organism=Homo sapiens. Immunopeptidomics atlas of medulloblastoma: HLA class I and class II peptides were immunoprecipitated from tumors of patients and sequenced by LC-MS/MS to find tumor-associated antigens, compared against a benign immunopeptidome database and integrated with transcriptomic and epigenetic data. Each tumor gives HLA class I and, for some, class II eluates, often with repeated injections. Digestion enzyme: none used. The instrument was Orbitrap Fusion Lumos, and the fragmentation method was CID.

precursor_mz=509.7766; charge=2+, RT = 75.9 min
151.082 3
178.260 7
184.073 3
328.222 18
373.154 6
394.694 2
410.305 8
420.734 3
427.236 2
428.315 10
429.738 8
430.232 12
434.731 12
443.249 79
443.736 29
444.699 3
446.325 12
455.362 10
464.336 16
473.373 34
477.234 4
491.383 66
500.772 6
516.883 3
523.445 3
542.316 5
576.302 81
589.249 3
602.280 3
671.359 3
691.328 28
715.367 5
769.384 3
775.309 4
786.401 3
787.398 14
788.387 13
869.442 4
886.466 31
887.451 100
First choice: YAIEVDPVL (prob. 0.99)
Modifications: none | Molecular formula: C48H75N9O15 | Explained intensity: 52% | Cleavages seen: 6 of 8 | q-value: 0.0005 | Source protein: Cytosolic 5'-nucleotidase 3A (NT5C3A, Q9H0P0) | Position in protein: 132-140 | Measured neutral mass: 1017.539 Da | Order taken from the database: Y1-I3
Explained peaks: y3 328.22; y4 443.25; y5 542.32; y6 671.36; b4 477.23; b5 576.30; b6 691.33; b7 788.39; b8 887.45; b8-H2O 869.44; precursor-H2O++ 500.77